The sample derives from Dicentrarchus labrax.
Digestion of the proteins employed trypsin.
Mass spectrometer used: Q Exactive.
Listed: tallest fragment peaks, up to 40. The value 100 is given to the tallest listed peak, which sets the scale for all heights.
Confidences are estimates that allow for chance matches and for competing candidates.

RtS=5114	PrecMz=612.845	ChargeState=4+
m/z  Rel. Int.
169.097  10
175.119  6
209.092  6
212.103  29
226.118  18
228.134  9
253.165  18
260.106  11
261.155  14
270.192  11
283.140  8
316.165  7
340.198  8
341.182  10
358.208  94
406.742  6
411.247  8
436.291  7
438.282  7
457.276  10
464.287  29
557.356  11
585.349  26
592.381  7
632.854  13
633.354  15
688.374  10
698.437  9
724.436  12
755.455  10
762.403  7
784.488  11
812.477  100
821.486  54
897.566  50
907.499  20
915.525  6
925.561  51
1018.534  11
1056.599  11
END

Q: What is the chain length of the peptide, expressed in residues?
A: The peptide is 24 residues long.

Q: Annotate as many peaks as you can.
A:
169.10,int. PA
175.12,b3-H2O 2+
212.10,int. PN
228.13,int. LGG
253.17,b2-NH3
260.11,int. MQ
261.16,y2
270.19,b2
316.17,int. PAF
340.20,y3-H2O
341.18,y3-NH3
358.21,y3
406.74,b8 2+
411.25,y8 2+
438.28,b4
457.28,y4
464.29,int. PPGLV
557.36,a5
585.35,b5
632.85,y13 2+
633.35,y13 2+ 13C
688.37,y14-NH3 2+
698.44,b6
724.44,y7
755.46,b7
762.40,y15 2+
812.48,b8
821.49,y8
897.57,a9
925.56,b9
1056.60,b10

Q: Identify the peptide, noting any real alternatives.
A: LRPAFLGGIMQGSGNKPPGLVPNK [almost certain]

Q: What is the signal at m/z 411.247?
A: m/z 411.247 is identified as y8 2+, representing the last 8 residues (PPGLVPNK), charge 2+.

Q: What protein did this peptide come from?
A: Glutathione S-transferase kappa (LOC127366841, A0A8C4DIA0), residues 38 to 61.